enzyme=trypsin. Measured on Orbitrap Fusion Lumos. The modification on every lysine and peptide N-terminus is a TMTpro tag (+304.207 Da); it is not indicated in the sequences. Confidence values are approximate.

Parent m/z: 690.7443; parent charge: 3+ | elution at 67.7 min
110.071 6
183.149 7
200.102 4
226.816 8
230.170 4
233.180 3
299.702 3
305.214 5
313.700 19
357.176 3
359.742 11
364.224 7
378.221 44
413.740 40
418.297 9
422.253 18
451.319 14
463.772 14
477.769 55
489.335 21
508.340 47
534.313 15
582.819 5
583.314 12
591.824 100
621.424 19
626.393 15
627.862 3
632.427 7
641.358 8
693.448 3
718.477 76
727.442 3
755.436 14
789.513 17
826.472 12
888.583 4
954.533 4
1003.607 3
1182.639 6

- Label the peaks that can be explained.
  imm(H) (110.071); int(AQ) (200.102); tag ion (305.214); b3++ (313.700); int(QLD) (357.176); y4++ (359.742); b4++ (378.221); b5++ (413.740); b1 (418.297); y1 (451.319); b6++ (477.769); b2 (489.335); y2 (508.340); b7++ (534.313); b8-H2O++ (582.819); b8-NH3++ (583.314); b8++ (591.824); y3 (621.424); b3 (626.393); b9++ (641.358); y4 (718.477); a4 (727.442); b4 (755.436); y5 (789.513); b5 (826.472); y6 (888.583); b6 (954.533); y7 (1003.607); b8 (1182.639)

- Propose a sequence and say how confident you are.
  LAHEAQLDVAPLGK [99%]

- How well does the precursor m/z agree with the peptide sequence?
  Computed m/z 690.7449, giving -0.9 ppm error.

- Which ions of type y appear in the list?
  y1, y2, y3, y4, y5, y6 and y7.